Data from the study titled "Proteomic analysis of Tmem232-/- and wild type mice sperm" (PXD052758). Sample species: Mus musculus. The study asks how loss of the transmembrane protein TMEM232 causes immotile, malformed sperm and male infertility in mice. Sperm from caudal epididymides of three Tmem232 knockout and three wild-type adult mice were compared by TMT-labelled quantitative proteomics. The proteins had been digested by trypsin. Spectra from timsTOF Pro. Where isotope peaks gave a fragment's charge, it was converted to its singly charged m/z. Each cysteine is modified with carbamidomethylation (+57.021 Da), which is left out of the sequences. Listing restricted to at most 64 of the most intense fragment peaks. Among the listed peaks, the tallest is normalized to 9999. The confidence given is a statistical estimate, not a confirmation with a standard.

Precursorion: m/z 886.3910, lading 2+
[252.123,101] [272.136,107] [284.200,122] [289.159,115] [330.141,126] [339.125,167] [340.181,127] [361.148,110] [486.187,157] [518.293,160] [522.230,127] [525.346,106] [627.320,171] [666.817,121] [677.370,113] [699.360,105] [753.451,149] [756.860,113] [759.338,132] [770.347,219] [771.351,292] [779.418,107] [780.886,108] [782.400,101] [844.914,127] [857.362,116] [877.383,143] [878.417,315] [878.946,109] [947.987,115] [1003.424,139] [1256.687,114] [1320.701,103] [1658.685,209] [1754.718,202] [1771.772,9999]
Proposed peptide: LVAWYDNEYGYSNR plus a sodium ion in place of a proton (+21.982 Da), site not determined [40%]
Precursor neutral mass: 1770.767 Da
Peaks accounted for:
| m/z | ion |
|---|---|
| 1771.77 | precursor |
| 770.35 | b(6) |
| 1658.69 | y(13) |
| 877.38 | precursor-H2O²⁺ |
| 759.34 | y(6) |
| 522.23 | y(4)-NH3 |
| 284.20 | b(3) |
| 289.16 | y(2) |
| 272.14 | y(2)-NH3 |